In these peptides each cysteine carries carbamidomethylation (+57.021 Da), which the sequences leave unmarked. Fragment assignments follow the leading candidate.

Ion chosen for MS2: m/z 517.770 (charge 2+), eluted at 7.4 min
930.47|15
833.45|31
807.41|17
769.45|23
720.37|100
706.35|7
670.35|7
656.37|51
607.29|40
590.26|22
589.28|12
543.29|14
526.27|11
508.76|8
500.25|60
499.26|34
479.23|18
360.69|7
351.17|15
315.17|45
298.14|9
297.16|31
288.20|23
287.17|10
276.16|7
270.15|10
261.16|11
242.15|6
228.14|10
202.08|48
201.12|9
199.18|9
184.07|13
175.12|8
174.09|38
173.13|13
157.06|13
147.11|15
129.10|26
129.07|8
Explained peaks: 147.11 is y1 +K; 351.17 is y3 +GM(+15.99); 479.23 is y4 +Q; 607.29 is y5 +Q; 720.37 is y6 +I; 360.69 is y6^2; 833.45 is y7 +I; 202.08 is b2 +NS; 315.17 is b3 +I; 129.10 is y1-H2O; 543.29 is y5-CH4SO; 590.26 is y5-NH3; 656.37 is y6-CH4SO; 769.45 is y7-CH4SO; 184.07 is b2-H2O; 297.16 is b3-H2O; 298.14 is b3-NH3; 174.09 is a2; 287.17 is a3; 173.13 is internal-SI-CO; 201.12 is internal-SI; 242.15 is internal-IQ
Call: NSIIQQGM(+15.99)K
ID confidence: 0.99
Chemical formula: C42H75N13O15S
Monoisotopic mass: 1033.5226 Da
Intensity explained: 68%
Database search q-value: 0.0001
Measured neutral mass: 1033.525 Da

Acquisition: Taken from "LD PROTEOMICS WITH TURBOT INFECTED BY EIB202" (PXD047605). The sample under study is from Scophthalmus maximus. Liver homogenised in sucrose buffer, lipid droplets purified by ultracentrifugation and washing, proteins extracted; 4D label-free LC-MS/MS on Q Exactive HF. The digest was prepared with trypsin. Note that the data were acquired on Q Exactive HF with HCD fragmentation.